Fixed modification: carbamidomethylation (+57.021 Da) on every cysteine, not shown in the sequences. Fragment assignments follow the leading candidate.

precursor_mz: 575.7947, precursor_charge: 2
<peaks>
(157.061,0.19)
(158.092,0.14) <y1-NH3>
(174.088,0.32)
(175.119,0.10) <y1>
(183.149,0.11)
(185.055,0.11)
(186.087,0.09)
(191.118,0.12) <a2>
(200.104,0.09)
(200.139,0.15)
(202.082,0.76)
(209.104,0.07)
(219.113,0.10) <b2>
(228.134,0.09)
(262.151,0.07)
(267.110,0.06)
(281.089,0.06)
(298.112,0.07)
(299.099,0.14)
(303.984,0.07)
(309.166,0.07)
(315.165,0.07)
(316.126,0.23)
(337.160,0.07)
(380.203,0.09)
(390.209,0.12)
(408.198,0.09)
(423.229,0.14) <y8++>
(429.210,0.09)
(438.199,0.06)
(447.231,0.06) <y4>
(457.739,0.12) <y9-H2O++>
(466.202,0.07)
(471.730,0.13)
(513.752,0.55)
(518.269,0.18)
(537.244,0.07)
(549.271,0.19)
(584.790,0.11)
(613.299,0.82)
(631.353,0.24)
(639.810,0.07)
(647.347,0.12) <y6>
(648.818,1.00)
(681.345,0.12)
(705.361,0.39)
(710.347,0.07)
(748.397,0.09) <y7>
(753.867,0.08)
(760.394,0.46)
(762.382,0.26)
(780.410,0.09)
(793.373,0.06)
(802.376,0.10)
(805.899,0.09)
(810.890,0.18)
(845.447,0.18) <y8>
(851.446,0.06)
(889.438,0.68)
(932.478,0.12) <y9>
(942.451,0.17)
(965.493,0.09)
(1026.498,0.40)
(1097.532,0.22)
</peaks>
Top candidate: AFSPTTVNTGR - strong
Mods: none; Error: -2.6 ppm; Share of listed intensity explained: 11%; Backbone bonds with an ion: 6 of 10
Probably co-isolated: NSNLAGAAHEELQQSR, 3+, precursor 575.61. Ions: 202.082 -> b2, 262.151 -> y2, 316.126 -> b3, 390.209 -> y3, 429.210 -> b4, 518.269 -> y4, 631.353 -> y5, 760.394 -> y6, 889.438 -> y7, 1026.498 -> y8, 1097.532 -> y9

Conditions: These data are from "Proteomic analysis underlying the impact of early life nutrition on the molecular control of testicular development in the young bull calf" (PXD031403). The analysed material came from Bos taurus. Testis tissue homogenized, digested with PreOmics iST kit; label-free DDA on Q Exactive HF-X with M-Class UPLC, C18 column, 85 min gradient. Proteins were cut into peptides with trypsin. Note that fragmentation was by HCD.